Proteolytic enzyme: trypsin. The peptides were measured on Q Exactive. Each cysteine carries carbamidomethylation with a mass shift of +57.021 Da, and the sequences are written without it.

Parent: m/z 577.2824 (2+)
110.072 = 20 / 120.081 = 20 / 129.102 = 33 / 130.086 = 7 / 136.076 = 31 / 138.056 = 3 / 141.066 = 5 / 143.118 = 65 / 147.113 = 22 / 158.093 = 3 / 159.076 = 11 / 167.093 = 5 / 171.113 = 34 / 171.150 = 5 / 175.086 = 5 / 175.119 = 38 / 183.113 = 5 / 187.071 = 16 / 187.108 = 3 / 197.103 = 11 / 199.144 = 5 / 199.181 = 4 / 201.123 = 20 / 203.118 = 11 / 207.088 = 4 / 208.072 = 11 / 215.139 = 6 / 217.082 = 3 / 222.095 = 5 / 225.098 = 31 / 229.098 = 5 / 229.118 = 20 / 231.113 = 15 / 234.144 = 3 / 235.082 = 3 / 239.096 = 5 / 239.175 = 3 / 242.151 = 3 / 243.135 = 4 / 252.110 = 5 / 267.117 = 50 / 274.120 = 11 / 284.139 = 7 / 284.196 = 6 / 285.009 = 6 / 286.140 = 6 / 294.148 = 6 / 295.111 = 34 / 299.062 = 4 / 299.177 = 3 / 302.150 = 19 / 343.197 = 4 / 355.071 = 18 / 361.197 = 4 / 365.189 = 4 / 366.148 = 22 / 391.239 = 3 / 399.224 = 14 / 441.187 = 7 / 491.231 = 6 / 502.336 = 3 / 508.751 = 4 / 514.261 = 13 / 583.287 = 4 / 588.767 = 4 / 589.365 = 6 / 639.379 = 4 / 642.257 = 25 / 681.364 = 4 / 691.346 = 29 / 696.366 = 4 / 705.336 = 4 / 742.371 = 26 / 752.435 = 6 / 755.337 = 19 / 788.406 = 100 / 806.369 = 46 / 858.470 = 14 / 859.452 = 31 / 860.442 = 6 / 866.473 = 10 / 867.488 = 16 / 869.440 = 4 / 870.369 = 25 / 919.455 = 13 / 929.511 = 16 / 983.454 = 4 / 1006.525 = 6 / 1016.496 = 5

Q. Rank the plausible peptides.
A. GLIDISNM(+15.99)M(+15.99)K
P(correct): 99%
Could also be: n/a

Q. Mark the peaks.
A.
- 129.102: y(1)-H2O
- 130.086: y(1)-NH3
- 143.118: a(2)
- 147.113: y(1)
- 171.113: b(2)
- 284.196: b(3)
- 294.148: y(2)
- 399.224: b(4)
- 441.187: y(3)
- 491.231: y(4)-CH4SO
- 642.257: y(5)
- 691.346: y(6)-CH4SO
- 755.337: y(6)
- 806.369: y(7)-CH4SO
- 870.369: y(7)
- 919.455: y(8)-CH4SO
- 983.454: y(8)
Looks chimeric with: ADTNYSLTIR (2+), giving y(1) 175.119, b(2) 187.071, y(4) 502.336, y(5) 589.365, y(6) 752.435, y(7) 866.473